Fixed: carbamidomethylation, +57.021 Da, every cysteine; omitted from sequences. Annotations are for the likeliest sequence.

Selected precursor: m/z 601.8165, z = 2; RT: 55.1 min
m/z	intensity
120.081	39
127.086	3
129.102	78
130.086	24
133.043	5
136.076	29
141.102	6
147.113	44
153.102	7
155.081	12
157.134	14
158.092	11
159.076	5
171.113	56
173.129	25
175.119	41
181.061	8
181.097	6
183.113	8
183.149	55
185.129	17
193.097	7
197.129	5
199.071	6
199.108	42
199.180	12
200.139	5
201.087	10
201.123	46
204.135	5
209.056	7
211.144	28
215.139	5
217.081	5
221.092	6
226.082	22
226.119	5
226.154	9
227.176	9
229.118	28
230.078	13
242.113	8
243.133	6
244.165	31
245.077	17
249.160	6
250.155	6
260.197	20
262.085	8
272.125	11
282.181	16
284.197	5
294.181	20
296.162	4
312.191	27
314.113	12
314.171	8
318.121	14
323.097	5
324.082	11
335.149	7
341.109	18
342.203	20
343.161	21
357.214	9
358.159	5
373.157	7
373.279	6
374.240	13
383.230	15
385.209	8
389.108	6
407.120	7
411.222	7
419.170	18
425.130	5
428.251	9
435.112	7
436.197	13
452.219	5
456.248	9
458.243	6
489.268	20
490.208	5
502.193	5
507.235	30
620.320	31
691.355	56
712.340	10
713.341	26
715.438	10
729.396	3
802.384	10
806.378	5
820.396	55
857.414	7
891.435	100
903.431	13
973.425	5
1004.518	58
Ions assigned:
* 175.119 = y1 +R
* 335.149 = y2 +C
* 436.197 = y3 +T
* 507.235 = y4 +A
* 620.320 = y5 +L
* 691.355 = y6 +A
* 820.396 = y7 +E
* 891.435 = y8 +A
* 1004.518 = y9 +L
* 199.108 = b2 +TP
* 312.191 = b3 +L
* 383.230 = b4 +A
* 158.092 = y1-NH3
* 318.121 = y2-NH3
* 419.170 = y3-NH3
* 490.208 = y4-NH3
* 802.384 = y7-H2O
* 181.097 = b2-H2O
* 294.181 = b3-H2O
* 171.113 = a2
* 284.197 = a3
* 272.125 = int. AEA
* 282.181 = int. PLA
* 296.162 = int. LAE-H2O
* 314.171 = int. LAE
* 357.214 = int. ALAT
* 385.209 = int. LAEA
* 411.222 = int. PLAE
* 133.043 = immonium C(cam)
Peptide call: TPLAEALATCR
Confidence: very high, 99%
Modifications: only the fixed ones
Chemical formula: C50H87N15O17S
Calculated monoisotopic mass: 1201.6125 Da
Matched intensity: 41%
Bond coverage: 9 of 10
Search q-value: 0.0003
Measured neutral mass: 1201.618 Da
Order taken from the database: T1-P2

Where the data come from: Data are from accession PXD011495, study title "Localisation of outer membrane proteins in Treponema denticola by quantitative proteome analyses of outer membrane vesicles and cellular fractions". Sample organism: Treponema denticola ATCC 35405. Label-free proteomics of Treponema denticola outer membrane vesicles and cellular fractions to localise outer membrane proteins and lipoproteins. Whole cell samples are compared with other fractions across replicates. Sample details: strain: ATCC 35405. Digestion: trypsin. The data come from Q Exactive.